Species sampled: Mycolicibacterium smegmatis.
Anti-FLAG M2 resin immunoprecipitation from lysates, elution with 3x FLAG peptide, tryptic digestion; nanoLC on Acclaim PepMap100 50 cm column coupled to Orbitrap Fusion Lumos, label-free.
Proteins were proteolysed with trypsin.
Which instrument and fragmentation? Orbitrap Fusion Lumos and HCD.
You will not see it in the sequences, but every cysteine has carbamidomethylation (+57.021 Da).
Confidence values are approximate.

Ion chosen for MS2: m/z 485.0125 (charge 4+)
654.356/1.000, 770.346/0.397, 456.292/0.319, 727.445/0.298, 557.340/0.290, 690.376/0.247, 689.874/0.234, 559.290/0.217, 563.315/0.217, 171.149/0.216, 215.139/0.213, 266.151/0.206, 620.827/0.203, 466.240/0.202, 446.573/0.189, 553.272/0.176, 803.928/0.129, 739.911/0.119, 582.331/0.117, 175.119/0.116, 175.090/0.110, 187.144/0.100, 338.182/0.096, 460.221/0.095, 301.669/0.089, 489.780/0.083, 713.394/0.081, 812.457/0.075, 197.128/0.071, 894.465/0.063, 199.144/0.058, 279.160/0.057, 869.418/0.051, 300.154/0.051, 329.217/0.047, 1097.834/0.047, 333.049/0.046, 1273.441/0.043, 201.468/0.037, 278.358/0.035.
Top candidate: AMKEVAGSLRLDLSQYR - firm
PTMs: none
Elemental formula: C83H141N25O26S
Precursor mass error: +0.4 ppm
Matched intensity: 44%
Source protein: ATP synthase subunit alpha (atpA, A0R202)
Order not shown by the fragments: A1-K3, G7-S8, L9-R10, L11-L13
Matched peaks:
- a2+, 175.09
- y1+, 175.12
- y2+, 338.18
- b4+, 460.22
- y3+, 466.24
- y4+, 553.27
- b5+, 559.29
- y9++, 582.33
- y11++, 654.36
- y12++, 689.87
- y12++ isotope, 690.38
- y14++, 803.93
- y7+, 894.47
Likely interfering peptide: ELGLTPLAR [z=2] - b3+ 300.15, y4+ 456.29, y5+ 557.34, y7+ 727.45